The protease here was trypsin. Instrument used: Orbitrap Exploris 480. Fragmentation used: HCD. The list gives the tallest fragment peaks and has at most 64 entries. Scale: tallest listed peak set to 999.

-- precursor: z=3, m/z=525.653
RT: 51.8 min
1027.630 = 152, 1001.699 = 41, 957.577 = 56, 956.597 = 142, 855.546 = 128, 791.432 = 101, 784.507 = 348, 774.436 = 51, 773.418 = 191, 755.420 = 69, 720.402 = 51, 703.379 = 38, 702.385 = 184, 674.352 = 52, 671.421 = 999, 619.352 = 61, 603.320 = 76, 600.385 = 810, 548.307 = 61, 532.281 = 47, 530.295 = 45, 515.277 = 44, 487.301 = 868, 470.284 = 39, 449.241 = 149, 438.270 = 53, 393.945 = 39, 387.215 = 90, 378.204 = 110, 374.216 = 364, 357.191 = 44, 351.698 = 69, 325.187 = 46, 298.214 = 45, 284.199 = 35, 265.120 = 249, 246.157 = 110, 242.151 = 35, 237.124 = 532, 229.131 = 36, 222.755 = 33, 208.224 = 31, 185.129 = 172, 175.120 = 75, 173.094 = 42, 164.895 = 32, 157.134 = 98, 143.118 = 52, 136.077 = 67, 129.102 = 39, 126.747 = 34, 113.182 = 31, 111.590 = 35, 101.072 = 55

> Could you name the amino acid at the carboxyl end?
Arginine, written R.

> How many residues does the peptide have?
A total of 15 residues.

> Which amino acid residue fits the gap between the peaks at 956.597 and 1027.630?
They sit 71.033 apart, and that matches alanine (A) (residue mass 71.037).

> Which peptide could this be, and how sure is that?
TYLAVATALALLQAR
Probability: 0.99

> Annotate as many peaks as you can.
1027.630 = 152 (y10), 1001.699 = 41 (?), 957.577 = 56 (?), 956.597 = 142 (y9), 855.546 = 128 (y8), 791.432 = 101 (b8), 784.507 = 348 (y7), 774.436 = 51 (?), 773.418 = 191 (b8-H2O), 755.420 = 69 (?), 720.402 = 51 (b7), 703.379 = 38 (?), 702.385 = 184 (b7-H2O), 674.352 = 52 (?), 671.421 = 999 (y6), 619.352 = 61 (b6), 603.320 = 76 (?), 600.385 = 810 (y5), 548.307 = 61 (b5), 532.281 = 47 (?), 530.295 = 45 (b5-H2O), 515.277 = 44 (?), 487.301 = 868 (y4), 470.284 = 39 (y9-NH3++), 449.241 = 149 (b4), 438.270 = 53 (?), 393.945 = 39 (?), 387.215 = 90 (?), 378.204 = 110 (b3), 374.216 = 364 (y3), 357.191 = 44 (y3-NH3), 351.698 = 69 (?), 325.187 = 46 (?), 298.214 = 45 (LAL internal), 284.199 = 35 (LAV internal), 265.120 = 249 (b2), 246.157 = 110 (y2), 242.151 = 35 (LQ internal), 237.124 = 532 (a2), 229.131 = 36 (y2-NH3), 222.755 = 33 (?), 208.224 = 31 (?), 185.129 = 172 (LA internal), 175.120 = 75 (y1), 173.094 = 42 (AT internal), 164.895 = 32 (?), 157.134 = 98 (LA-CO internal), 143.118 = 52 (?), 136.077 = 67 (immonium Y), 129.102 = 39 (?), 126.747 = 34 (?), 113.182 = 31 (?), 111.590 = 35 (?), 101.072 = 55 (immonium Q)

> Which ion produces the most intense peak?
Identity of m/z 671.421: y6 - the last 6 residues (ALLQAR), charge 1+.

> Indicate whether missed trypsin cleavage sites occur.
The peptide contains none.

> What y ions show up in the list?
y1, y2, y3, y4, y5, y6, y7, y8, y9 and y10.

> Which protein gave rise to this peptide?
PhoH-like protein (DVU_1881, Q72AV9, Nitratidesulfovibrio vulgaris), residues 150 to 164.